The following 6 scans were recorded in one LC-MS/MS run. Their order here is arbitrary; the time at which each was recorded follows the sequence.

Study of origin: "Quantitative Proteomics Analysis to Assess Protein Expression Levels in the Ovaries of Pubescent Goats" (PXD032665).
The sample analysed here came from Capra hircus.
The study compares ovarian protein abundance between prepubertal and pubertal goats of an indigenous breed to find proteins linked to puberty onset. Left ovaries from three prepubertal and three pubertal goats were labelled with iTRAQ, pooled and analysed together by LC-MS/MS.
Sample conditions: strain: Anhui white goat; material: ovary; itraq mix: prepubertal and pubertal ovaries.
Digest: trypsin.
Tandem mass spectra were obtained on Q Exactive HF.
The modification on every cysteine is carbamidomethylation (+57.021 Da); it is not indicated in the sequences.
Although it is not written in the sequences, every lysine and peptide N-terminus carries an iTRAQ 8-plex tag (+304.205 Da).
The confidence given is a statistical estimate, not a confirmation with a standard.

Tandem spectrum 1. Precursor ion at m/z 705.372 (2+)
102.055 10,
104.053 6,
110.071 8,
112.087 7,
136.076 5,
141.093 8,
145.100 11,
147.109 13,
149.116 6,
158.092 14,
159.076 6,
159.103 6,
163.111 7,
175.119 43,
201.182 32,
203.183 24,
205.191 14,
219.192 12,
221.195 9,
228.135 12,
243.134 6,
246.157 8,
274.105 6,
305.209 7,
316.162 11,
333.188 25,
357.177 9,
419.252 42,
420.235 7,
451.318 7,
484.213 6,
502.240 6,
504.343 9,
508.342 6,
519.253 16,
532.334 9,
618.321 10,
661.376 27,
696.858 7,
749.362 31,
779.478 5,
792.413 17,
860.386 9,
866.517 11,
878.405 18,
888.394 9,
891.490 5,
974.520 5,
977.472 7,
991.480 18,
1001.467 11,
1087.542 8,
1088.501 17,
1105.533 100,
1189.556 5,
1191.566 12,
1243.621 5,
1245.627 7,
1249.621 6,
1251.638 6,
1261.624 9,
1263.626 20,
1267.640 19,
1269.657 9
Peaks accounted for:
102.055: immonium E
104.053: immonium M
112.087: immonium R-NH3
158.092: y1-NH3
175.119: y1
246.157: y2
274.105: int. GES
316.162: y3-NH3
333.188: y3
419.252: b1
504.343: a2
519.253: y5
532.334: b2
618.321: y6
661.376: b3
696.858: p-NH3 2+
749.362: y7
792.413: b4
860.386: y8-H2O
878.405: y8
891.490: b5
991.480: y9
Top candidate: NLEMVGESAR (0.99)
tR = 32.9 min

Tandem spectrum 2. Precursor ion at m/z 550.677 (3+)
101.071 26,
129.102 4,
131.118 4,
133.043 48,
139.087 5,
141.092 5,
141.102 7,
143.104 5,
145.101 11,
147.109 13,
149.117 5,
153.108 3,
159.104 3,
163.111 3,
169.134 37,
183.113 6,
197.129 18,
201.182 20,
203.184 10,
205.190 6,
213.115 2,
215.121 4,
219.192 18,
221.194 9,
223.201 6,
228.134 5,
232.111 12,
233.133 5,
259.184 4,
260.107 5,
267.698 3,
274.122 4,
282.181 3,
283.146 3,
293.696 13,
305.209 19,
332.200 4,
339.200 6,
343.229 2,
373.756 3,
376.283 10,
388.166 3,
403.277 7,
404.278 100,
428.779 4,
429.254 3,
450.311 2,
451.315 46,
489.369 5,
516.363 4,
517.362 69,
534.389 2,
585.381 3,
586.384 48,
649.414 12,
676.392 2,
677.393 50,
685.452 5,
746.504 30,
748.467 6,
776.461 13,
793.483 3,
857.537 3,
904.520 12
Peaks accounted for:
101.071: immonium Q
133.043: immonium C(cam)
169.134: int. PV-CO
197.129: int. PV
228.134: int. VQ
232.111: int. CV-CO
260.107: int. CV
274.122: int. IC
305.209: cleaved tag
373.756: y4 2+
376.283: a1
388.166: int. CVQ
404.278: b1
451.315: y1
489.369: a2
517.362: b2
677.393: b3
746.504: y4
748.467: a4
776.461: b4
857.537: y5-NH3
904.520: b5
Top candidate: VICVQPVVK (0.99)
tR = 41.4 min

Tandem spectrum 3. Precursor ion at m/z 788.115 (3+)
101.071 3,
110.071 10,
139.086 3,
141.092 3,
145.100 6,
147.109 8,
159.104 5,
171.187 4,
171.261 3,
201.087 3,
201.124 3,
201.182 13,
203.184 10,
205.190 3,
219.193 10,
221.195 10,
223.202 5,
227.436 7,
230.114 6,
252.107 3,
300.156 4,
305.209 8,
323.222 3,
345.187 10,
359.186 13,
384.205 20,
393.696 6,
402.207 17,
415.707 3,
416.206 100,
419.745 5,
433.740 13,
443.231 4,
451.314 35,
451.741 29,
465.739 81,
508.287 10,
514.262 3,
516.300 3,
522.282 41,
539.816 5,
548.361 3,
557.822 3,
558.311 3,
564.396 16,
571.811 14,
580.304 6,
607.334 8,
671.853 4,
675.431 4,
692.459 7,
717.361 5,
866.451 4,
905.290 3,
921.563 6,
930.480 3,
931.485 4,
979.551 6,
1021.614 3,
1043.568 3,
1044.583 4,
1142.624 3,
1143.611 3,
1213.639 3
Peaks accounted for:
101.071: immonium Q
110.071: immonium H
201.087: int. AE
201.124: int. VT
230.114: int. TQ
252.107: int. HN
300.156: int. VAE
305.209: cleaved tag
359.186: b3 2+
416.206: b4 2+
451.314: y1
465.739: b5 2+
522.282: b6 2+
564.396: y2
571.811: b7 2+
580.304: b2
607.334: b8 2+
671.853: b9 2+
675.431: y3-NH3
692.459: y3
717.361: b3
921.563: y5
930.480: b5
931.485: b5 iso1
1043.568: b6
1142.624: b7
Top candidate: M(+15.99)QHNVLVAEVTQQLK (0.99)
tR = 42.8 min

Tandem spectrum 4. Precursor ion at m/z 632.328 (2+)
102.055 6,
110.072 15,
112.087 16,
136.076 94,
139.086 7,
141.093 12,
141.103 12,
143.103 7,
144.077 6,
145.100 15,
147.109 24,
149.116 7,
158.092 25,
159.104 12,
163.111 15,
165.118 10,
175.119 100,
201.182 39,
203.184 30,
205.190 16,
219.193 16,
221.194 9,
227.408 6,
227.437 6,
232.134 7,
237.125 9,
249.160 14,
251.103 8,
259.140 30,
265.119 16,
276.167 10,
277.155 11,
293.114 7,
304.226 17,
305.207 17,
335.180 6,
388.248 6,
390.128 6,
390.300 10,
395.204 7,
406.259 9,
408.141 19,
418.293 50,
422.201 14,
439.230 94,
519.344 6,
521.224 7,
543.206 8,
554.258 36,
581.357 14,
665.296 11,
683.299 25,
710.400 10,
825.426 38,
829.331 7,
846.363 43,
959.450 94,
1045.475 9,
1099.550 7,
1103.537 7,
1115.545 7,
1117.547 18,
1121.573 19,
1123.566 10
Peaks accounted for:
102.055: immonium E
112.087: immonium R-NH3
136.076: immonium Y
158.092: y1-NH3
175.119: y1
237.125: int. YT-CO
259.140: y2-NH3
265.119: int. YT
276.167: y2
293.114: int. YE
390.128: int. YED-H2O
390.300: a1
408.141: int. YED
418.293: b1
422.201: y3-NH3
439.230: y3
554.258: y4
581.357: b2
665.296: y5-H2O
683.299: y5
710.400: b3
825.426: b4
829.331: y6-NH3
846.363: y6
Top candidate: LYEDYTR (0.99)
tR = 33.9 min

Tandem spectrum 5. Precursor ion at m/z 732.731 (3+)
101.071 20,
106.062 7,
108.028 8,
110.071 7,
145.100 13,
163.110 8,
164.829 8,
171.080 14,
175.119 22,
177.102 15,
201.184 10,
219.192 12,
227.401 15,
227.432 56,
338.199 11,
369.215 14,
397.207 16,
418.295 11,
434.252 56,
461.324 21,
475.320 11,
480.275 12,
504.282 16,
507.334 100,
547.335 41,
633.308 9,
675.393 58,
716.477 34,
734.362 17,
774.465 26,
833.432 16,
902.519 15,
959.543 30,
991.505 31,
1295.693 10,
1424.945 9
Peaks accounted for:
101.071: immonium Q
175.119: y1
434.252: b1
504.282: y4
547.335: b2
633.308: y5
675.393: b3
734.362: y6
774.465: b4
833.432: y7
902.519: b5
959.543: b6
991.505: y9
Top candidate: ELQVQGFVSAVTELSER (0.99)
tR = 58.2 min

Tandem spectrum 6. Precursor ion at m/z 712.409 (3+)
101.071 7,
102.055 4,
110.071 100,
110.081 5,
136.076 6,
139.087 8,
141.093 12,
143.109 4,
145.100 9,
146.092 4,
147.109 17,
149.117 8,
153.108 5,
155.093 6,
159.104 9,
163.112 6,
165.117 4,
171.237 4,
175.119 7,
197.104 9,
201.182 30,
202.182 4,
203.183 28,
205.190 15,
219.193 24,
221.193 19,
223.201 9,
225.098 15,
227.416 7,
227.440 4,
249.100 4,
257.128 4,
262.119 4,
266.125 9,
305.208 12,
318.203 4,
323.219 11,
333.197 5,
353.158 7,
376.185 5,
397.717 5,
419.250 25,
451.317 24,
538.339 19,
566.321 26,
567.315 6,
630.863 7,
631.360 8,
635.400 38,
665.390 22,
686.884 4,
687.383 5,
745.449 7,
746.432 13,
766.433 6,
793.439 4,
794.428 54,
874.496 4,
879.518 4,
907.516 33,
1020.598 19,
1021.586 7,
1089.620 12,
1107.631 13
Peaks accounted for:
101.071: immonium Q
102.055: immonium E
110.071: immonium H
197.104: int. SH-CO
225.098: int. SH
266.125: int. HQ
318.203: y3 2+
353.158: int. SHQ
376.185: int. FVE
419.250: b1
451.317: y1
566.321: b2
635.400: y3
665.390: b3
745.449: y4-H2O
746.432: y4-NH3
766.433: a4
794.428: b4
874.496: y5-NH3
879.518: a5
907.516: b5
1020.598: b6
1089.620: b7-H2O
1107.631: b7
Top candidate: NFVELISHQQPSK (0.99)
tR = 42.7 min